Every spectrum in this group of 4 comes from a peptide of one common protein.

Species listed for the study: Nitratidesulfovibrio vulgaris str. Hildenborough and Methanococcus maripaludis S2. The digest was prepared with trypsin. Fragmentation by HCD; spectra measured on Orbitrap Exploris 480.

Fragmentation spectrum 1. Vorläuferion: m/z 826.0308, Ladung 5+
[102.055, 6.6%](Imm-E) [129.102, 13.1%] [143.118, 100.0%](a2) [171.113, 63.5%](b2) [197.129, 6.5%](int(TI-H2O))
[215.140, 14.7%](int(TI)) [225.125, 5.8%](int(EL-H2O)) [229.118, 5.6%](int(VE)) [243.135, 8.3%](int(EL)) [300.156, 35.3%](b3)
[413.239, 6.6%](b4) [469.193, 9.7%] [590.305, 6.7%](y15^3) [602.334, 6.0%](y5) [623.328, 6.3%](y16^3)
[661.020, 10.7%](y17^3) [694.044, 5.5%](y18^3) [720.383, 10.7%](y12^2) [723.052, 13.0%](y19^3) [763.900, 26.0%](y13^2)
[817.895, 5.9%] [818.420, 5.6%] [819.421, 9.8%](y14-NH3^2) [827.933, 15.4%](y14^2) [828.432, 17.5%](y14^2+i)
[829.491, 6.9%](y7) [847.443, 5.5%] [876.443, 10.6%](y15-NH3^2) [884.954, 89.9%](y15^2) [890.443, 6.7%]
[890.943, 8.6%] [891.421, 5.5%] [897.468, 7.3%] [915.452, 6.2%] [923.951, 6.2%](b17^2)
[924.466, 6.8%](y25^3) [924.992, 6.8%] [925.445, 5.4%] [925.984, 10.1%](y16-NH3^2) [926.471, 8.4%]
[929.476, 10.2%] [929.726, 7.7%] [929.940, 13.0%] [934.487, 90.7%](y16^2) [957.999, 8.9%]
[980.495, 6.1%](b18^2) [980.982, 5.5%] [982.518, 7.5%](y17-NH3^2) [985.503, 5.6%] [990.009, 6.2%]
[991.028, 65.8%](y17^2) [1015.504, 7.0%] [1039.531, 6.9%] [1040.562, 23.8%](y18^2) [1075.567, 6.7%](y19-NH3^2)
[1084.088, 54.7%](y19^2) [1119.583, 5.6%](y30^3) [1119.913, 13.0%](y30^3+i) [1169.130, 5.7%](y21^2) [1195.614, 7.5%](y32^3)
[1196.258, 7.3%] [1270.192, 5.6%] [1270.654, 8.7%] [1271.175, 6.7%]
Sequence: AVELEDLNETIKTMSDGISVLVNQSSEEHKKVLENAR
Chance of being right: 99%

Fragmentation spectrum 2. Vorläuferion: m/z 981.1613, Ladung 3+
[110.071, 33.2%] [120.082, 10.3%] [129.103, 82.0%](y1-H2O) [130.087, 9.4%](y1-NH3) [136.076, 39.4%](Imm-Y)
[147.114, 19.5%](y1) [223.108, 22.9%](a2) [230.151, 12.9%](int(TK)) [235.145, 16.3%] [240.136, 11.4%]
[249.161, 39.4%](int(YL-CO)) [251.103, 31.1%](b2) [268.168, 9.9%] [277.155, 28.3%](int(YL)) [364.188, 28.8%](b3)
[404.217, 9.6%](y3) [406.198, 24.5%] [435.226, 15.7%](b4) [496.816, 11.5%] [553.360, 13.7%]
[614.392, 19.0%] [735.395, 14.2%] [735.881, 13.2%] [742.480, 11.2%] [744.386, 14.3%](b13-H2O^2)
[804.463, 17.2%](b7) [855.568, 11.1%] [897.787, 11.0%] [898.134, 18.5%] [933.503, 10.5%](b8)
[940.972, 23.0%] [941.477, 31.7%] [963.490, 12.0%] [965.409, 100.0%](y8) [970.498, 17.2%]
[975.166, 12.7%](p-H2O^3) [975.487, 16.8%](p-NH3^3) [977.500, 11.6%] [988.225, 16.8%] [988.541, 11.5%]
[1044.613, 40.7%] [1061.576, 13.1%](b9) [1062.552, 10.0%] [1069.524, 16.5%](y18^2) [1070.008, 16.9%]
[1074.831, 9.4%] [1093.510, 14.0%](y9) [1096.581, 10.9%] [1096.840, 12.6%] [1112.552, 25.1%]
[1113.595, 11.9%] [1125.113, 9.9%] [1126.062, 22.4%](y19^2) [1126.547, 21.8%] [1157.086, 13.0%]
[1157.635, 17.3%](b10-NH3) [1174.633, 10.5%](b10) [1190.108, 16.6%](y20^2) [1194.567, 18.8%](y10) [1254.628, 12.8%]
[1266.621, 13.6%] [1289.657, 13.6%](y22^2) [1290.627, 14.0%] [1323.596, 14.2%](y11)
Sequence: SYLAQKIEQLETTLETKPMSMDQEK
Chance of being right: 99%

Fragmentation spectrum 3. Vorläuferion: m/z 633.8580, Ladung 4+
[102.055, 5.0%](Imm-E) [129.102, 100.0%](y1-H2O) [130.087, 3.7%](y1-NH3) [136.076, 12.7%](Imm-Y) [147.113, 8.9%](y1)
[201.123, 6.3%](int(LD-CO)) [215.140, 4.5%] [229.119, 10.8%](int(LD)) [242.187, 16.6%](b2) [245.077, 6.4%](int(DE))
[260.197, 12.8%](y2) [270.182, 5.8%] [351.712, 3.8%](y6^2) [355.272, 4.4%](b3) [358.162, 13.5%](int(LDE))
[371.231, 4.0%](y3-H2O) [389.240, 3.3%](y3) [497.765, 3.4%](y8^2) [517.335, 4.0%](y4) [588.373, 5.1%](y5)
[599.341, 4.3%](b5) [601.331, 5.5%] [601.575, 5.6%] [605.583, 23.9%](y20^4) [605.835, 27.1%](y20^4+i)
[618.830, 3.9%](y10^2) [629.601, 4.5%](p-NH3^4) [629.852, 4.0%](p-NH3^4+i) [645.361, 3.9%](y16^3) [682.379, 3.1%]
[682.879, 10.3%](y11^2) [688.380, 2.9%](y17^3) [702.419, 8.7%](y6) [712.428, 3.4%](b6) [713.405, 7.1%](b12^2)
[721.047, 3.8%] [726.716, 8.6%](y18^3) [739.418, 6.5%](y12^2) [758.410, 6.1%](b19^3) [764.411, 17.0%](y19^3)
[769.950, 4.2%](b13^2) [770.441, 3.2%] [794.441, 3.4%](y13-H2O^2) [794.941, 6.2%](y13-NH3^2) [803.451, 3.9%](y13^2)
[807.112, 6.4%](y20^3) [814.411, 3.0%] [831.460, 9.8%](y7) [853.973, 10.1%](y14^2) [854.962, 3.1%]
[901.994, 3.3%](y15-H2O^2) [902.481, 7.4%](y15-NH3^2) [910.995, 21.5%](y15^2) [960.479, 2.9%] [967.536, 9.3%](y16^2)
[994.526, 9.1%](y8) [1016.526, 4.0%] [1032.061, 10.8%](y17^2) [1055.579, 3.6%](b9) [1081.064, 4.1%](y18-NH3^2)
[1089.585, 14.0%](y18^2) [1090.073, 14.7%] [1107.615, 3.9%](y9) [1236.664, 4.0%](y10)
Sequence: IKLDEINTQIKELYENAKELK
Chance of being right: 99%

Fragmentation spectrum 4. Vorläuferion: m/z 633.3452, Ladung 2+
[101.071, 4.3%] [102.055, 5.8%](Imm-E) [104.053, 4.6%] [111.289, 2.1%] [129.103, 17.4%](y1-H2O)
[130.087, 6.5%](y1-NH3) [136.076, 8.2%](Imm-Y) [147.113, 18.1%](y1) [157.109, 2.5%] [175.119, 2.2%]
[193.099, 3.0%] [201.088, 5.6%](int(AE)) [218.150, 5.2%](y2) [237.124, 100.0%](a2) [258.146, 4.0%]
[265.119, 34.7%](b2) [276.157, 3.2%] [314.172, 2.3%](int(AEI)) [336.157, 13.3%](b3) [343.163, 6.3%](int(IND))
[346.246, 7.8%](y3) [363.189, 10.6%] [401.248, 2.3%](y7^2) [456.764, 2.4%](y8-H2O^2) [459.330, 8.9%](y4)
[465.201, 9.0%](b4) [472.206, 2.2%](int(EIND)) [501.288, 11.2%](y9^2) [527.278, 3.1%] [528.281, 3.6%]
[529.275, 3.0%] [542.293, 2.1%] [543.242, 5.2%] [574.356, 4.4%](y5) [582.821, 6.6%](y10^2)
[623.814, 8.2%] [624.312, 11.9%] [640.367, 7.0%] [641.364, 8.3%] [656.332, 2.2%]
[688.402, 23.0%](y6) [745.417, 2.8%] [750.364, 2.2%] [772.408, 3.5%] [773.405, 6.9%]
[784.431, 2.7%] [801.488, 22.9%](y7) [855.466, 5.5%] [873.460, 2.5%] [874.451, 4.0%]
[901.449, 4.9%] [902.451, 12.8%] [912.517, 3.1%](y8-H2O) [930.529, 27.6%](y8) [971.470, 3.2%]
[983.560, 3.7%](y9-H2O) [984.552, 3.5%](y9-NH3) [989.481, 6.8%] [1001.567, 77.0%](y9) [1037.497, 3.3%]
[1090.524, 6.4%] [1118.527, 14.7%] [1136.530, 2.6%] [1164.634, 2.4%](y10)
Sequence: TYAEINDLKAK
Chance of being right: 99%

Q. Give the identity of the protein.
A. Phosphoserine phosphatase (MMP0542, Q6LZT1, Methanococcus maripaludis).

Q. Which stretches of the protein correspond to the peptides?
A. IKLDEINTQIKELYENAKELK (17-37), SYLAQKIEQLETTLETKPMSMDQEK (90-114), AVELEDLNETIKTMSDGISVLVNQSSEEHKKVLENAR (130-166), TYAEINDLKAK (178-188).

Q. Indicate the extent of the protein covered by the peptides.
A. 94 of 209 residues (45%).